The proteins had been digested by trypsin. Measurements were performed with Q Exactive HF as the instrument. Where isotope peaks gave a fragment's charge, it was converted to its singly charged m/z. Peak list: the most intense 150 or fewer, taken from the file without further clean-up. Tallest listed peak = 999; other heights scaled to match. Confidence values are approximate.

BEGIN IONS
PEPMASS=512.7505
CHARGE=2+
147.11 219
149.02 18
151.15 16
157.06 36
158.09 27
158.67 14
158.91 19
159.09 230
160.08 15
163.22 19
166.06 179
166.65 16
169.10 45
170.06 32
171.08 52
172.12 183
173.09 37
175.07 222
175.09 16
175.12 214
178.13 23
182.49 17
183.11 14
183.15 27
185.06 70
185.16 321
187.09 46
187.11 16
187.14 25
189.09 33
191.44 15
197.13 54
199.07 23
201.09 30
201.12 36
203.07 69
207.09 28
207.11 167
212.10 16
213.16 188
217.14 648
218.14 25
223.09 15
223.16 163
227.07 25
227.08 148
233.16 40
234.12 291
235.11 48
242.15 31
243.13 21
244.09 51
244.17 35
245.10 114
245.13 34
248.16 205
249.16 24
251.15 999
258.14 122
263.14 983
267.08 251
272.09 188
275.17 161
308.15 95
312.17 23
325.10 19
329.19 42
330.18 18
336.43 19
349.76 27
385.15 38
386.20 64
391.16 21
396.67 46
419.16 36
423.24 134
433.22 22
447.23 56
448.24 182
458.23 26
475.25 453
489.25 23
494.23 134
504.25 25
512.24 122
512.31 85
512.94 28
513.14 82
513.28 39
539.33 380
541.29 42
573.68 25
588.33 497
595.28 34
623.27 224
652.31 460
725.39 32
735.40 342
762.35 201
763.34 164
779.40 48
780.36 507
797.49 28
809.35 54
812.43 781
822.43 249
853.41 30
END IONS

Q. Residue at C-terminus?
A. It is lysine (K).

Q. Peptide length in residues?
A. The peptide is 9 residues long.

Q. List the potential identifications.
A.
#1 DSSFLAEQK 0.99

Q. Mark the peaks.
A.
ion	m/z
y1	147.11
a2	175.07
b2-18	185.06
b2	203.07
y2-17	258.14
b3-18	272.09
y2	275.17
y3-18	386.20
b4-18	419.16
y4-17	458.23
y4	475.25
y5	588.33
y6	735.40
y7	822.43

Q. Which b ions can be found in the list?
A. b2.

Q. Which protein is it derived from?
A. Liprin-beta-2 (Ppfibp2, O35711), residues 412 to 420.